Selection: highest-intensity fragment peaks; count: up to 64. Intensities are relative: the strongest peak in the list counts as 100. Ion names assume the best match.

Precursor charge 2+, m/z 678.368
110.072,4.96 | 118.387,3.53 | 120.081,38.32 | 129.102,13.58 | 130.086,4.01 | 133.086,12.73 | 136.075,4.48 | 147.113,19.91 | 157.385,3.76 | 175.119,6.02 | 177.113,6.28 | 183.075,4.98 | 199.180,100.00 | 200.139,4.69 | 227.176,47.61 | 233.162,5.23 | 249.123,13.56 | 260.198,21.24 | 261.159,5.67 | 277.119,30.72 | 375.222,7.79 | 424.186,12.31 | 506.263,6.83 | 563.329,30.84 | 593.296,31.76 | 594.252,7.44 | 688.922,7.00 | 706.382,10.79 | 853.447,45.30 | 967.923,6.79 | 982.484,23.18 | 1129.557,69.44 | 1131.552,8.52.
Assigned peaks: [(147.113, "y_1"), (260.198, "y_2"), (375.222, "y_3"), (506.263, "y_4"), (593.296, "y_5"), (706.382, "y_6"), (853.447, "y_7"), (982.484, "y_8"), (1129.557, "y_9"), (227.176, "b_2"), (129.102, "y_1-H2O"), (130.086, "y_1-NH3"), (199.180, "a_2"), (233.162, "int(IF-CO)"), (249.123, "int(FE-CO)"), (261.159, "int(IF)"), (277.119, "int(FE)"), (424.186, "int(FEF)"), (120.081, "imm. F")]
Possible sequences:
1. LIFEFLSMDLK - 99%
PTMs: none
Elemental formula: C65H102N12O17S
Calculated mass: 1354.7207 Da
Intensity explained: 82%
Species: Homo sapiens
Order not shown by the fragments: none

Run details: Organism(s): Homo sapiens. Method used for fragmentation: HCD.